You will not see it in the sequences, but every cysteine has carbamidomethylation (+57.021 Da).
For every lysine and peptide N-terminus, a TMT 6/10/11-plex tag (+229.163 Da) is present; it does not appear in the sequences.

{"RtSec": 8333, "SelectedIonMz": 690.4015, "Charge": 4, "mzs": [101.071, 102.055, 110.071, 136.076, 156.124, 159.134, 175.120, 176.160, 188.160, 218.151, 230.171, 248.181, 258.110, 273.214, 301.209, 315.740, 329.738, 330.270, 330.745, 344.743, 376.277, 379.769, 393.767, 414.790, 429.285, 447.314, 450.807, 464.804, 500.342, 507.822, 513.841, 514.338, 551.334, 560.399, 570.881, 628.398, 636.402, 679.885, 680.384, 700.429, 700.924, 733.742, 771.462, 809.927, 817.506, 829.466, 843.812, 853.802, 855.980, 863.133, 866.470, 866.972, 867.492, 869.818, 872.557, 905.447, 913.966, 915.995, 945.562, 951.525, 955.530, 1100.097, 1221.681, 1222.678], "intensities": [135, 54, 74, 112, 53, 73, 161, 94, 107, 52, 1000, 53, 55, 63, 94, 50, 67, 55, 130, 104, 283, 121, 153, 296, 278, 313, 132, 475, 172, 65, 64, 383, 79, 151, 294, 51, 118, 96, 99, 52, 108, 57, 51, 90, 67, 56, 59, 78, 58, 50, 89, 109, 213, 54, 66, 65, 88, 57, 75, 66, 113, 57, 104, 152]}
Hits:
#1 AKQAAVLMEQERQQEIAK (confidence 0.99)
Mods: only the fixed ones
Elemental formula: C111[13C]12H211N30[15N]3O35S
Intensity explained: 60%
Cleavages seen: 15 of 17
Stretches of unproven order: Q10-E11, Q14-E15
Matched peaks: Imm-Q at 101.071 | Imm-E at 102.055 | whole tag at 230.171 | internal EQ at 258.110 | a1 at 273.214 | b1 at 301.209 | b2 2+ at 329.738 | y1 at 376.277 | b3 2+ at 393.767 | b4 2+ at 429.285 | y2 at 447.314 | b5 2+ at 464.804 | b6 2+ at 514.338 | y7 2+ at 551.334 | y3 at 560.399 | b7 2+ at 570.881 | internal KQAA at 628.398 | b8 2+ at 636.402 | y9 2+ at 679.885 | y9 2+ isotope at 680.384 | b9 2+ at 700.924 | b15 3+ at 733.742 | y11 2+ at 809.927 | y5 at 817.506 | y12 2+ at 866.470 | y12 2+ isotope at 866.972 | y6 at 945.562 | y14 2+ at 951.525 | b15 2+ at 1100.097

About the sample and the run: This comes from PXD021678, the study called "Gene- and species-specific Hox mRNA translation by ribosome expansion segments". Biological source: Mus musculus. The sample: strain: C3H/10T1/2; material: cell lysate; extract: 4xS1m aptamer RNA pulldown, RNase A eluate. Proteolysis was carried out with trypsin. Instrument used: LTQ Orbitrap Elite. Fragmentation used: HCD.